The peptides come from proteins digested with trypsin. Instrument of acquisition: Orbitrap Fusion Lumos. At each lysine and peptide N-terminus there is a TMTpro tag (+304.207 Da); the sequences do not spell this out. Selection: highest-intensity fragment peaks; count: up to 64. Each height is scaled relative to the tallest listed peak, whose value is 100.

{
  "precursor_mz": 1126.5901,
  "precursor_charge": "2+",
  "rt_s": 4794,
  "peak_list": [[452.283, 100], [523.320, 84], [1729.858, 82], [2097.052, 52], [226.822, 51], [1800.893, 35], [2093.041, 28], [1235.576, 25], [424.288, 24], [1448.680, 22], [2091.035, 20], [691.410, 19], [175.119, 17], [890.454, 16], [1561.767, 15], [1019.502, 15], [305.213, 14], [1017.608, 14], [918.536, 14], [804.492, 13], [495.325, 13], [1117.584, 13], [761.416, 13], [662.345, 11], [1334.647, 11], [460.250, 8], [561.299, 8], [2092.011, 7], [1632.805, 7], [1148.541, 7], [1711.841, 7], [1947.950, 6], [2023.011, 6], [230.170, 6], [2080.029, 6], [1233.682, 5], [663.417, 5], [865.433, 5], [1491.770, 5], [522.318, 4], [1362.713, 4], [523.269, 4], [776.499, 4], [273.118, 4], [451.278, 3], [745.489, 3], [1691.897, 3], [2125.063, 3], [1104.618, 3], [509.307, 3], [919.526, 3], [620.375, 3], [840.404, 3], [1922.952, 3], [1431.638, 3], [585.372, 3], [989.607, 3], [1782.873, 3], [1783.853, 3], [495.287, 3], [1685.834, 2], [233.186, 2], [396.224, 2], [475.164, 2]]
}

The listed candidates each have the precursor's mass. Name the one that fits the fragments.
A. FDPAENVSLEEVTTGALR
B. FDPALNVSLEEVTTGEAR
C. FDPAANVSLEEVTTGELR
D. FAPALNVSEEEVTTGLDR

Candidate D. Count the b and y ions that match: 3 for A, 3 for B, 3 for C and 27 for D.

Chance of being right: 99%
Fragment matches: 175.12 y1+; 273.12 y2-NH3+; 305.21 intact tag; 396.22 internal PALN; 424.29 a1+; 452.28 b1+; 460.25 y4+; 475.16 internal SEEE; 495.33 a2+; 523.32 b2+; 561.30 y5+; 620.38 b3+; 662.35 y6+; 663.42 a4+; 691.41 b4+; 761.42 y7+; 776.50 a5+; 804.49 b5+; 865.43 y16++; 890.45 y8+; 918.54 b6+; 989.61 a7+; 1017.61 b7+; 1019.50 y9+; 1117.58 p-H2O++; 1148.54 y10+; 1233.68 b9+; 1235.58 y11+; 1334.65 y12+; 1362.71 b10+; 1448.68 y13+; 1491.77 b11+; 1561.77 y14+; 1632.81 y15+; 1691.90 b13+; 1711.84 y16-H2O+; 1729.86 y16+; 1782.87 y17-H2O+; 1783.85 y17-NH3+; 1800.89 y17+